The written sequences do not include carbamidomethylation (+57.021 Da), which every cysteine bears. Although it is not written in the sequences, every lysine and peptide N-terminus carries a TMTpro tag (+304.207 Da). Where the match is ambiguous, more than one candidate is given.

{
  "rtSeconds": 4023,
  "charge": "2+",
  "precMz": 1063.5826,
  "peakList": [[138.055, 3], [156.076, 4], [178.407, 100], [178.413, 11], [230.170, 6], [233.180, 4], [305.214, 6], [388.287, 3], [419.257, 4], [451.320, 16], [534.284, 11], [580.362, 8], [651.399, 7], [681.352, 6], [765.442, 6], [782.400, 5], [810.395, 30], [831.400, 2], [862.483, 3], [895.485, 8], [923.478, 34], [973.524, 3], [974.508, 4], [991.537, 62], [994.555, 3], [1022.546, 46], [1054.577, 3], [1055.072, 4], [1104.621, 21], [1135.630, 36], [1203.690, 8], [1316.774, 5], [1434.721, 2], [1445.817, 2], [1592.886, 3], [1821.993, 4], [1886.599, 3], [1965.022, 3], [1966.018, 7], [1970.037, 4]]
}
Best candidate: NDFEIVLPENAEK
Confidence in the match: 0.99
Not ruled out: n/a
Precursor mass error: -2.2 ppm | Backbone bonds with an ion: 11 of 12 | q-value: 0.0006 | Source protein: Cell division cycle 5-like protein (CDC5L, Q99459) | Protein positions: 488-500 | Neutral mass: 2125.151 Da | Order not fixed by the main ion series: P8-E9
Fragment ions: 451.320 is y1+, 580.362 is y2+, 651.399 is y3+, 765.442 is y4+, 991.537 is y6+, 1104.621 is y7+, 1203.690 is y8+, 1316.774 is y9+, 1445.817 is y10+, 1592.886 is y11+, 419.257 is b1+, 534.284 is b2+, 681.352 is b3+, 810.395 is b4+, 923.478 is b5+, 1022.546 is b6+, 1135.630 is b7+, 973.524 is y6-H2O+, 974.508 is y6-NH3+, 782.400 is a4+, 895.485 is a5+, 994.555 is a6+, 1054.577 is prec-H2O++, 1055.072 is prec-NH3++, 305.214 is cleaved tag

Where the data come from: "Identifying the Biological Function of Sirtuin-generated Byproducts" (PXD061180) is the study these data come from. Sample source (organism): Homo sapiens. Sample conditions: strain: HCT116; material: cell lysate; extract: soluble fraction after 48-58 °C heat gradient; multiplexed treatments: water control, O-acetyl-ADP-ribose, ADP-ribose, nicotinamide, NAD, AMP (1 mM each). Digestion protease: trypsin. Fragmentation by HCD; spectra measured on Orbitrap Fusion Lumos.